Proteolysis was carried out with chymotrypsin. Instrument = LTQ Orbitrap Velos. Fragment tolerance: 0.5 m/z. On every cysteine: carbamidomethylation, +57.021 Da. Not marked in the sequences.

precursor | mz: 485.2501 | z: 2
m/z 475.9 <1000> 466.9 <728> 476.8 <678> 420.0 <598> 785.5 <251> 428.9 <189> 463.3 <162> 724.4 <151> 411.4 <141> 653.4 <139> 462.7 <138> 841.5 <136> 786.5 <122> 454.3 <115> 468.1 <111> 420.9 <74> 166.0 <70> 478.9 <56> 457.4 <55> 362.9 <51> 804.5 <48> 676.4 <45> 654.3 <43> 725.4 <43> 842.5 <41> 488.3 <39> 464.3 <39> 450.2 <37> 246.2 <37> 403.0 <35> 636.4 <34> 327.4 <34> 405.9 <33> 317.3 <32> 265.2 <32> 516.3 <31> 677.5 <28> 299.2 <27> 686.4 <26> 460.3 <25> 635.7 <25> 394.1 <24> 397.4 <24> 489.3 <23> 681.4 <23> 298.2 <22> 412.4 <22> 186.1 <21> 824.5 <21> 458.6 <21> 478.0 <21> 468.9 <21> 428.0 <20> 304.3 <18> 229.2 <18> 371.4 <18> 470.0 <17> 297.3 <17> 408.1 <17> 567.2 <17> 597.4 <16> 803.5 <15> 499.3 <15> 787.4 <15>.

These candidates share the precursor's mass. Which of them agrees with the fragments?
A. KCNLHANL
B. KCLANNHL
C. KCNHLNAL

KCNLHANL, listed as A. b and y ions matched to peaks: 14 for A, 4 for B and 9 for C.

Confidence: confident, 99%
Peak annotations: 246.2: y2+; 317.3: y3+; 454.3: y4+; 681.4: y6+; 841.5: y7+; 516.3: b4+; 653.4: b5+; 724.4: b6+; 420.0: b7++; 299.2: y3-H2O+; 824.5: y7-NH3+; 636.4: b5-NH3+; 475.9: precursor-H2O++; 654.3: b5+ M+1; 725.4: b6+ M+1; 842.5: y7+ M+1